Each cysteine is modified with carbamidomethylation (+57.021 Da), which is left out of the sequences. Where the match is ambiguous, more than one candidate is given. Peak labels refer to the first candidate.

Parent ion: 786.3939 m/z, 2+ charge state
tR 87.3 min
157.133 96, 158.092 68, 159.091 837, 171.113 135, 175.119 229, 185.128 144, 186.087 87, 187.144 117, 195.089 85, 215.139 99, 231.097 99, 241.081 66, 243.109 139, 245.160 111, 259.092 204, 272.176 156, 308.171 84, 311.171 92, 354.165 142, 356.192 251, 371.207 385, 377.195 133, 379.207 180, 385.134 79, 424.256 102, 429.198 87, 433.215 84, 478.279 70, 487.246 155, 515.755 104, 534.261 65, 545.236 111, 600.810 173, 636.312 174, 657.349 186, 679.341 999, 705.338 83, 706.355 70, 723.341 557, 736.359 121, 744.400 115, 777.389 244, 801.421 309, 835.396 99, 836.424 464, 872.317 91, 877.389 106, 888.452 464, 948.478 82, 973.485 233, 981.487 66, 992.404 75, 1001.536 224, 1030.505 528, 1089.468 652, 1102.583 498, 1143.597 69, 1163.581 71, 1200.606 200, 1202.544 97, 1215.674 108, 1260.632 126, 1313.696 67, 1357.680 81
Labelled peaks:
- y1-NH3, 158.092
- y1, 175.119
- a2, 231.097
- b2-H2O, 241.081
- b2, 259.092
- internal LGH, 308.171
- b3-H2O, 354.165
- y3, 379.207
- b4, 429.198
- y9 2+, 487.246
- y10 2+, 515.755
- y12 2+, 600.810
- y6, 636.312
- y13 2+, 657.349
- y7, 723.341
- b7, 736.359
- precursor-H2O 2+, 777.389
- y8, 836.424
- y9, 973.485
- y10, 1030.505
- y11, 1143.597
- y12, 1200.606
- y13, 1313.696
Best match: EELGLGHLSGAEFGR
Assignment confidence: 99%
Mods: none; Chemical formula: C68H106N20O23; Mass error: -0.5 ppm; Share of listed intensity explained: 36%; Bond coverage: 10 of 14; From protein: Taurine--pyruvate aminotransferase (tpa, Q5LVM7); Precursor neutral mass: 1570.773 Da
Probably co-isolated: AIWLPDGDTAEADAK (2+), giving b2 185.128, b3 371.207, y7 705.338, y9 877.389, y11 1089.468, y12 1202.544

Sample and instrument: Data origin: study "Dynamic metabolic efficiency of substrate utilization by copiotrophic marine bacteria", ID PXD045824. The study's record names Alteromonas macleodii and Ruegeria pomeroyi DSS-3. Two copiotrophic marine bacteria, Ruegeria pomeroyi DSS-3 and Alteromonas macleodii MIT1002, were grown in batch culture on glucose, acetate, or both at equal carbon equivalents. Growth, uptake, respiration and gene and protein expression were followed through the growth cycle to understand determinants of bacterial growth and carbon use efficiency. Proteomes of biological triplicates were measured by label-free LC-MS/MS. Digestion was done with trypsin. Mass spectrometer used: Orbitrap Fusion.